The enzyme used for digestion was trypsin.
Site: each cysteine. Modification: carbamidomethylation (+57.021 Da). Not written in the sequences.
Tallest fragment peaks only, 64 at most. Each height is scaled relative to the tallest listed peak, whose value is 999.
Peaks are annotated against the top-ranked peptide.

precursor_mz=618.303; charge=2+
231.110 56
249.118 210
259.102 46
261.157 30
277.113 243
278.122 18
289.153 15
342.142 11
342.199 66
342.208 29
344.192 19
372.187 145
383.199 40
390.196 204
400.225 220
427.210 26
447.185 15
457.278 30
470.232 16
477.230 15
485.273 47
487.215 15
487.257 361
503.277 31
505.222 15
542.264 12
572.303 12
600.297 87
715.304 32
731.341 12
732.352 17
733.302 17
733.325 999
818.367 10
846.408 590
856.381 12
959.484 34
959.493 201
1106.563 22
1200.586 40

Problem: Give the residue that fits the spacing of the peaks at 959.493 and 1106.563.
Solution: The difference is 147.070, which corresponds to phenylalanine (F), residue mass 147.068.

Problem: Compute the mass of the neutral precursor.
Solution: 1234.591 Da, where the mass equals 2 times (m/z − 1.00728).

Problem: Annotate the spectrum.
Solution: 249.12 (a2); 259.10 (b2-H2O); 261.16 (internal-FL); 277.11 (b2); 342.20 (internal-LLD); 372.19 (b3-H2O); 383.20 (y4-NH3); 390.20 (b3); 400.23 (y4); 447.19 (internal-LDMS); 470.23 (y5-NH3); 485.27 (b4-H2O); 487.26 (y5); 503.28 (b4); 600.30 (b5-H2O); 715.30 (y7-H2O); 731.34 (b6-H2O); 733.33 (y7); 818.37 (b7-H2O); 846.41 (y8); 959.49 (y9); 1106.56 (y10)

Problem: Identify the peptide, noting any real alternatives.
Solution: EFLLDMSPAGR
Probability: 0.99
Close rivals: nothing close

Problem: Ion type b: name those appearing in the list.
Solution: b2, b3 and b4.

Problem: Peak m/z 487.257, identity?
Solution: The annotation at m/z 487.257 is y5, which stands for the last 5 residues (SPAGR), charge 1+.

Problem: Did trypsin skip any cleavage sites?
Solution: Zero.